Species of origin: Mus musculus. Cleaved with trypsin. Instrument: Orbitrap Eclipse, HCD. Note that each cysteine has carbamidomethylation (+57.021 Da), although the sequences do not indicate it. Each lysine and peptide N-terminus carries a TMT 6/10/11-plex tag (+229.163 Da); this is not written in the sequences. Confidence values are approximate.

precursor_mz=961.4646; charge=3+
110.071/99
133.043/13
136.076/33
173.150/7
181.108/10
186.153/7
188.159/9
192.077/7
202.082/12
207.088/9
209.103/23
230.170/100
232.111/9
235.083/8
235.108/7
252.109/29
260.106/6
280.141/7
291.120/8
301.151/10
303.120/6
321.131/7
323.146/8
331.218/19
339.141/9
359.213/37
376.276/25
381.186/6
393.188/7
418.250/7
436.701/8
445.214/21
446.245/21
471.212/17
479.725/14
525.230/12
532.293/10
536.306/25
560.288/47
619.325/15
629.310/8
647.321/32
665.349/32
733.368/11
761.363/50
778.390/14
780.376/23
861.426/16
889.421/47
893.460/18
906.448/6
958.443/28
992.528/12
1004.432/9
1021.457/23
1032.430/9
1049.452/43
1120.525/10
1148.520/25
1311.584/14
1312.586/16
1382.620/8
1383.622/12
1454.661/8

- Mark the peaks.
  y1 376.276; y2 536.306; y3 665.349; y4 780.376; y5 893.460; y6 992.528; b1 359.213; b2 446.245; b3 560.288; b4 647.321; b5 761.363; b6 889.421; b7 1049.452; b8 1148.520; b9 1311.584; b10 1382.620; b4-H2O 629.310; b7-NH3 1032.430; a1 331.218; a2 418.250; a3 532.293; a4 619.325; a5 733.368; a6 861.426; a7 1021.457; a8 1120.525; AH-CO internal 181.108; SN internal 202.082; AH internal 209.103; CV-CO internal 232.111; YA internal 235.108; HN internal 252.109; CV internal 260.106; AAH internal 280.141; NSV internal 301.151; HNS-H2O internal 321.131; AHN internal 323.146; HNS internal 339.141; H immonium 110.071; C(cam) immonium 133.043; Y immonium 136.076; whole tag 230.170; b9 isotope 1312.586; b10 isotope 1383.622

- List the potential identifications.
  ESNSNQCVYAAHNSVVIDECK (99%)